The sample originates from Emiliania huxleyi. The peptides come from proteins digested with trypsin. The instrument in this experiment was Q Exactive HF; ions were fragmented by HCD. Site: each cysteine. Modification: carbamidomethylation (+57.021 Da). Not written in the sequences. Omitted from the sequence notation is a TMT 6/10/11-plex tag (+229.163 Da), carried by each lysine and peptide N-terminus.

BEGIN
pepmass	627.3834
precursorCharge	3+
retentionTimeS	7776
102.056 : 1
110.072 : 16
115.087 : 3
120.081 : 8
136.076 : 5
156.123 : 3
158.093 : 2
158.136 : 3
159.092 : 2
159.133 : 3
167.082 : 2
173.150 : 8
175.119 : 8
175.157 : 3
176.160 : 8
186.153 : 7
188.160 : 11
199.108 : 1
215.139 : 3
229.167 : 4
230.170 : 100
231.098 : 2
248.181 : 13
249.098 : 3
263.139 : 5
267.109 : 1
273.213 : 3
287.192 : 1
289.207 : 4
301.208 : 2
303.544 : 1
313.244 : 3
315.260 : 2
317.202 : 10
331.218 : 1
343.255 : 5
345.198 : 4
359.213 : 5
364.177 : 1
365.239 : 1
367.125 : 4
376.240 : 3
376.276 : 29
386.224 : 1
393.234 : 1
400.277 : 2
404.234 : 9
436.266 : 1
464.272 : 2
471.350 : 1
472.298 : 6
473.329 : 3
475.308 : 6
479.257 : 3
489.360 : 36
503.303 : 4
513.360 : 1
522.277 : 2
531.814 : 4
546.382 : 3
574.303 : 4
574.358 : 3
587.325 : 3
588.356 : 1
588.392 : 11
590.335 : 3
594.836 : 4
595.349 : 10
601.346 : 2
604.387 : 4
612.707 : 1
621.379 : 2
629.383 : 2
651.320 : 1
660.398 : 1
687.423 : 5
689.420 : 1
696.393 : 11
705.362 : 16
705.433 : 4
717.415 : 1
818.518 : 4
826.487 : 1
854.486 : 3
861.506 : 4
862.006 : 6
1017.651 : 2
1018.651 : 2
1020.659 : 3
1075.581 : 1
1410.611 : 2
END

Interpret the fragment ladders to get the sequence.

A precursor at m/z 627.3834 with charge 3+ means a neutral mass of 1879.128 Da.

y series (read from the C-terminus; start 19.018, water plus a proton):
y1 376.276: +357.258 = K(+229.16)
y2 489.360: +113.084 = L/I
y3 604.387: +115.027 = D
y4 705.433: +101.046 = T
y5 818.518: +113.085 = L/I
MH+ minus the last y ion: 1061.62 = an unassigned stretch

b ladder (N-terminus first), start = proton (1.007):
b1 317.202: +316.195 = S with the terminal +229.16
b2 404.234: +87.032 = S
b3 503.303: +99.069 = V
b4 590.335: +87.032 = S
b5 705.362: +115.027 = D

Joining the ladders at b 705.362 and y 818.518: 357.26 = K(+229.16)

The matched sequence, SSVSDKLTDLK, has a theoretical mass of 1879.123 Da. Caveat: nothing in these steps tells L from I.

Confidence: 0.99
Annotation:
  376.276 y1
  489.360 y2
  604.387 y3
  705.433 y4
  818.518 y5
  588.392 y6 2+
  689.420 y8 2+
  317.202 b1
  404.234 b2
  503.303 b3
  590.335 b4
  705.362 b5
  531.814 b6 2+
  588.356 b7 2+
  696.393 b9 2+
  471.350 y2-H2O
  687.423 y4-H2O
  386.224 b2-H2O
  289.207 a1
  376.240 a2
  475.308 a3
  621.379 precursor-H2O 3+
  230.170 cleaved tag